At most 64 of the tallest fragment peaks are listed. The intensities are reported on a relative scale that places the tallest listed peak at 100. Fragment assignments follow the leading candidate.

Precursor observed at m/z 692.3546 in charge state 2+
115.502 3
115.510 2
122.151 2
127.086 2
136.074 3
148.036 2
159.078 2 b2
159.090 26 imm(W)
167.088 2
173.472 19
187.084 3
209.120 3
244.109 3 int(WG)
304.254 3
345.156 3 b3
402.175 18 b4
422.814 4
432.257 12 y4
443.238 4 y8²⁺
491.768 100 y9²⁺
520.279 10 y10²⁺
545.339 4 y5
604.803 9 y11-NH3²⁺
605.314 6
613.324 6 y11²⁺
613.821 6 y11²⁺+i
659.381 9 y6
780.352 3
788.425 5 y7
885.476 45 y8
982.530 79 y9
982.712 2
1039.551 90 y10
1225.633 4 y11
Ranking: {"SAWGPPENISVAR": "very strong, 99%"}
Monoisotopic mass: 1382.6943 Da | Intensity explained: 88% | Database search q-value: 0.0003 | From protein: Eukaryotic translation initiation factor 3 subunit D (moe1, B6K316) | Residues: 15-27 | Residues the ladder does not order: S1-A2, S10-R13

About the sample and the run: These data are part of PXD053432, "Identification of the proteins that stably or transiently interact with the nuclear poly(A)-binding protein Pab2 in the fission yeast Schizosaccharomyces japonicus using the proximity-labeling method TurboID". Species sampled: Schizosaccharomyces japonicus. The sample: material: vegetative cells; genotype: Pab2-TurboID fusion; treatment: bait: Pab2-TurboID proximity labeling; extract: streptavidin enrichment of biotinylated proteins. Proteins were cut into peptides with trypsin. Instrument: Orbitrap Fusion, HCD.